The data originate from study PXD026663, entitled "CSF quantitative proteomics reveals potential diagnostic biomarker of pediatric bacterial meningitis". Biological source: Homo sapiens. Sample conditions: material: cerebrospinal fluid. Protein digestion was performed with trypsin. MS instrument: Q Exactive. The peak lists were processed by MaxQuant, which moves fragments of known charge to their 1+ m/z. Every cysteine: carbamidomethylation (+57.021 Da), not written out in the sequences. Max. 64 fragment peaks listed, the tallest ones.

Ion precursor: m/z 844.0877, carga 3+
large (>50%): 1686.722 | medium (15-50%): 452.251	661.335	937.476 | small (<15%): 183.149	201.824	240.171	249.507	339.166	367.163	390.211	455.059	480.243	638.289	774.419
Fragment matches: y6 at 661.335 | y7 at 774.419 | y8 at 937.476 | b4 at 367.163 | b5 at 480.243 | a4 at 339.166 | a5 at 452.251
Best candidate: [-17.0265]-QTGPILGNMWAIDNVYIGPSCLK, 60%
Measured neutral mass: 2529.241 Da